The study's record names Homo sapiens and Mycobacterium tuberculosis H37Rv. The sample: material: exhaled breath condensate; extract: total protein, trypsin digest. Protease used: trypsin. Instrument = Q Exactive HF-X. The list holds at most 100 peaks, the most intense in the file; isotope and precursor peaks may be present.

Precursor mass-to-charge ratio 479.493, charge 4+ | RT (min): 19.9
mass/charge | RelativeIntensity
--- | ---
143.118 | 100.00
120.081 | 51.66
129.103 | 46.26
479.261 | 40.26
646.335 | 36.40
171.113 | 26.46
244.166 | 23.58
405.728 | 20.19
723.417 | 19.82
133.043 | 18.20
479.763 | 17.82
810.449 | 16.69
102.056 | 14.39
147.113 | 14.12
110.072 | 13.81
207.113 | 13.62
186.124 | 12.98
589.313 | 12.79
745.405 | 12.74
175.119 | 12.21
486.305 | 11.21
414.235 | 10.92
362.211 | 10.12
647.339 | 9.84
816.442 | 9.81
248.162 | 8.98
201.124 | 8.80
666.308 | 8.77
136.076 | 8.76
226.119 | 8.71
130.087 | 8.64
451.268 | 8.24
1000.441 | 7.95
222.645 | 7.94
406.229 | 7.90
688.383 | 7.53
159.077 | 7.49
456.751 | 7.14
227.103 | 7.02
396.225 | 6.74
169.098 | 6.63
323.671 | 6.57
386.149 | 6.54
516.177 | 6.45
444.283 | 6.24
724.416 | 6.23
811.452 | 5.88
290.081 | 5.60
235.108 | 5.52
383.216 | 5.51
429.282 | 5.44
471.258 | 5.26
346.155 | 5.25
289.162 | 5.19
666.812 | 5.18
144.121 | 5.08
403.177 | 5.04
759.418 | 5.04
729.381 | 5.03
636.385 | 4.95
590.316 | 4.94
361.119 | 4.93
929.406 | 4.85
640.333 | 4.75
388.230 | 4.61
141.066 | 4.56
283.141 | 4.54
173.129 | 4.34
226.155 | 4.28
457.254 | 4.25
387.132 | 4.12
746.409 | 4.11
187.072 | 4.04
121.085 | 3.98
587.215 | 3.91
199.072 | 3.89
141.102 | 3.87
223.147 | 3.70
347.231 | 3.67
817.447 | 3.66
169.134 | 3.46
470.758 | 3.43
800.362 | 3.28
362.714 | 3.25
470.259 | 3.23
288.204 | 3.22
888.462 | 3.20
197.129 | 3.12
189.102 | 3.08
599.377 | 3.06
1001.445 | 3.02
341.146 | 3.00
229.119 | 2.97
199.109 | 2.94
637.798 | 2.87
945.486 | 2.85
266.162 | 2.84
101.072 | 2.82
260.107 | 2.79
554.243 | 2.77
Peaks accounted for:
147.113	y1+ +K
244.166	y2+ +P
429.282	y3+ +K(+57.02)
486.305	y4+ +G
646.335	y5+ +C(+57.02)
323.671	y5++
745.405	y6+ +V
816.442	y7+ +A
945.486	y8+ +E
666.308	y11++ +PEC(+57.02)
171.113	b2+ +AV
471.258	b5+ +GDK
129.103	y1-H2O+
130.087	y1-NH3+
226.155	y2-H2O+
143.118	a2+
361.119	internal-C(+57.02)EA
387.132	internal-PEC(+57.02)
403.177	internal-C(+57.02)GK(+57.02)
414.235	internal-GDKL
516.177	internal-PEC(+57.02)E
587.215	internal-PEC(+57.02)EA
102.056	imm E
133.043	imm C(cam)
144.121	a2+ isotope
647.339	y5+ isotope
666.812	y11++ isotope
746.409	y6+ isotope
817.447	y7+ isotope
Leading candidate: AVGDKLPEC(+57.02)EAVC(+57.02)GK(+57.02)PK - very likely, 90%
Molecular formula: C80H135N23O27S2
Calculated mass: 1913.9339 Da
Explained intensity: 44%
Neutral mass: 1913.943 Da
Order not fixed by the main ion series: A1-V2, G3-K5, P7-C9